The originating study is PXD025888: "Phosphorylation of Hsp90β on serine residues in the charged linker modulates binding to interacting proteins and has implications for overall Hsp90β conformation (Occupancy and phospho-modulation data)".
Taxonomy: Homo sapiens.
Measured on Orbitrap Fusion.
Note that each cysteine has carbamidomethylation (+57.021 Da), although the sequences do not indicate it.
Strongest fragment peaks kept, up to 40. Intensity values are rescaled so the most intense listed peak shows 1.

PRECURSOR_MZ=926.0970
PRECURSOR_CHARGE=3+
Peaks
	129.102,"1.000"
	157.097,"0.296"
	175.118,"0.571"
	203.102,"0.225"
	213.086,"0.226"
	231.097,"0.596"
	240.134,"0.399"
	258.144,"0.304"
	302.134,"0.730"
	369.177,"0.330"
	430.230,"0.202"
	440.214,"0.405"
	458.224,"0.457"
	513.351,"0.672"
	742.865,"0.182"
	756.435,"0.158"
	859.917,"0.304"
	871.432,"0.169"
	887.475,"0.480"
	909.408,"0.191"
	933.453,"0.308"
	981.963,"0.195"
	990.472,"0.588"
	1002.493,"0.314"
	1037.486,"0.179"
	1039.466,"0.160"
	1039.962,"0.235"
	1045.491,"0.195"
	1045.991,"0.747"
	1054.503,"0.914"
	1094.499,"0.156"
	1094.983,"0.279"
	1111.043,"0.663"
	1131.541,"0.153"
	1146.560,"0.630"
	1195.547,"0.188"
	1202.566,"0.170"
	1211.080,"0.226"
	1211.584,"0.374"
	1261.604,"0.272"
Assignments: 175.118 y1, 513.351 y4, 756.435 y6, 887.475 y7, 1002.493 y8, 1131.541 y9, 1039.466 y16^2+, 1195.547 y19^2+, 157.097 b2, 258.144 b3, 458.224 b5, 742.865 y12-98^2+, 859.917 y14-98^2+, 933.453 y15-98^2+, 990.472 y16-98^2+, 1054.503 y17-98^2+, 1094.983 y17-17^2+, 1111.043 y18-98^2+, 1146.560 y19-98^2+, 1211.080 y20-98^2+, 1261.604 y21-98^2+, 240.134 b3-18, 369.177 b4-18, 440.214 b5-18, 129.102 a2, 430.230 a5, 203.102 int(TE-28), 213.086 int(TE-18), 231.097 int(TE), 302.134 int(TEA), 1039.962 y16^2+ isotope, 1211.584 y20-98^2+ isotope
Best match: GVTEAIQNFSFRS[Phospho]QEDMNEPLKR
Estimated confidence: 85%
Also possible: GVTEAIQNFS[Phospho]FRSQEDMNEPLKR (prob. 15%)
The peaks do not settle the modification site.
PTMs: phosphorylation on S13; Calculated mass: 2775.2687 Da; Precursor mass error: +0.2 ppm; Intensity explained: 87%; Protein match: CLIP-associating protein 2 (CLASP2, O75122); Location: 943-965; Organism: Homo sapiens; Neutral mass: 2775.269 Da; Order not shown by the fragments: G1-V2, I6-Q7, N8-Q14, N18-E19, P20-K22